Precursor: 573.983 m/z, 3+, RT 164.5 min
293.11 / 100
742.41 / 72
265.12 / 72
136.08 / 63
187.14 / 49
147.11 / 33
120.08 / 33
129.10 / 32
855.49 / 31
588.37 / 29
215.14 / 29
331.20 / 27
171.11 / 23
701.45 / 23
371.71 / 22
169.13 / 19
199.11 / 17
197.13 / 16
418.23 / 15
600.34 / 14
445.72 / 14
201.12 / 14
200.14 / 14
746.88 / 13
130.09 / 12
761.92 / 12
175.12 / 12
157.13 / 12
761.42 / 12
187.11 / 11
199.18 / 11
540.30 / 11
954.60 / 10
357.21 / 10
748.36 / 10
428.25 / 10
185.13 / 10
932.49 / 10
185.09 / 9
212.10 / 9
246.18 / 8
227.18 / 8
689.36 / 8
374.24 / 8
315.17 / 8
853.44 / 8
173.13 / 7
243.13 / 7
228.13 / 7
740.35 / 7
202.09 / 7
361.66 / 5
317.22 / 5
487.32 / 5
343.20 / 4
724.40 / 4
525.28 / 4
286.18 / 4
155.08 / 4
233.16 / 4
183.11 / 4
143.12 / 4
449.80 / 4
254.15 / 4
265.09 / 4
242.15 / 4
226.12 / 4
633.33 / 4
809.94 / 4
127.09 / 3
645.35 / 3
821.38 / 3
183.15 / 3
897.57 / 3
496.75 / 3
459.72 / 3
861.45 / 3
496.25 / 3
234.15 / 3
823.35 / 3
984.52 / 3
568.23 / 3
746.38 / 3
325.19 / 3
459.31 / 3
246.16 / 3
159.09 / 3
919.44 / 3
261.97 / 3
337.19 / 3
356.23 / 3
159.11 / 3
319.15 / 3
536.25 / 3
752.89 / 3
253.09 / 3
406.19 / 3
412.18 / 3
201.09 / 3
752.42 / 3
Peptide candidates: {"TPSVDHEGPVITLQVK": "99%"}
Modified residues: none | Monoisotopic mass: 1718.9203 Da | Neutral mass: 1718.927 Da
Identified fragments: 129.10 = y(1)-H2O, 130.09 = y(1)-NH3, 147.11 = y(1), 171.11 = a(2), 199.11 = b(2), 246.18 = y(2), 286.18 = y(5)-NH3++, 319.15 = b(6)++, 356.23 = y(3)-H2O, 357.21 = y(3)-NH3, 374.24 = y(3), 412.18 = b(8)++, 487.32 = y(4), 540.30 = y(15)+++, 588.37 = y(5), 701.45 = y(6), 752.89 = y(14)-NH3++, 761.42 = y(14)++, 761.92 = y(14)++ 13C, 809.94 = y(15)++, 823.35 = b(8), 897.57 = y(8), 954.60 = y(9)
Probably mixed in: YELPNLSPSK, charge 2, m/z 574.30; its peaks: 234.15 = y(2), 293.11 = b(2), 331.20 = y(3), 406.19 = b(3), 418.23 = y(4), 645.35 = y(6), 742.41 = y(7), 855.49 = y(8)

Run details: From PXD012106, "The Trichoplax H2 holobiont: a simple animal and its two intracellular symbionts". Sample source (organism): Trichoplax sp. H2. Digestion enzyme: trypsin. Instrument: Q Exactive (fragmentation by HCD).